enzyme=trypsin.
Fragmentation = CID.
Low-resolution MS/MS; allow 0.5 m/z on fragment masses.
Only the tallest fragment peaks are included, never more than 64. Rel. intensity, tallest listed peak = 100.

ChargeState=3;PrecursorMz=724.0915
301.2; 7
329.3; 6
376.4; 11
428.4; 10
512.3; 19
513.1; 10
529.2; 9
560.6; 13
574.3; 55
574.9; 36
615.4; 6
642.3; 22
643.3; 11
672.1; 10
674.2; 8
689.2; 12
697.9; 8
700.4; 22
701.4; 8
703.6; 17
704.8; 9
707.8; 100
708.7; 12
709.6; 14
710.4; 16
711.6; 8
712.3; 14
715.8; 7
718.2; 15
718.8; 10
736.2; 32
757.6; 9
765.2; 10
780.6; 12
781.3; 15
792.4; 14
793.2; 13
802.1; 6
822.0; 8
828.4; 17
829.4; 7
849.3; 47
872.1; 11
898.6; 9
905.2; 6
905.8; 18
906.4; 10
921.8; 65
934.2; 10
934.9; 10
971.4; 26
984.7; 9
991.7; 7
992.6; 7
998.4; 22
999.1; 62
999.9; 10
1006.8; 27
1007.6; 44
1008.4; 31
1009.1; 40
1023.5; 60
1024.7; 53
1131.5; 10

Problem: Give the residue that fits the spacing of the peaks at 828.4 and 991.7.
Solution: Peak-to-peak difference 163.3; matches tyrosine (Y), residue mass 163.1.

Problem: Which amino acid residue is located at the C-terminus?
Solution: Arginine, R.

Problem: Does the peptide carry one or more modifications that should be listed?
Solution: Yes, this peptide carries a TMT 6/10/11-plex tag on the N-terminus.

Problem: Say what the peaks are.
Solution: 700.4 is y(6) | 1023.5 is y(9) | 512.3 is y(9)++ | 672.1 is y(11)++ | 765.2 is y(12)++ | 872.1 is y(14)++ | 921.8 is y(15)++ | 329.3 is b(1) | 428.4 is b(2) | 529.2 is b(3) | 642.3 is b(4) | 828.4 is b(5) | 991.7 is b(6) | 574.3 is b(7)++ | 736.2 is b(10)++ | 792.4 is b(11)++ | 849.3 is b(12)++ | 905.8 is b(13)++ | 934.2 is b(14)++ | 998.4 is b(15)++ | 301.2 is a(1) | 718.2 is parent-H2O+++ | 643.3 is b(4) iso1 | 701.4 is y(6) iso1

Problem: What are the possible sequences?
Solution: {"(+229.16)-VVTLWYRPPELLLGER": "99%"}

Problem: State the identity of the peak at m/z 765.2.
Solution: The identity of the m/z 765.2 peak is y(12)++: the last 12 residues (WYRPPELLLGER), charge 2+.

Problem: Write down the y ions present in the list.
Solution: y6, y9, y11, y12, y14 and y15.

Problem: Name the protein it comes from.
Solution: Cyclin-dependent kinase 9 (Cdk9, Q99J95), residues 189 to 204.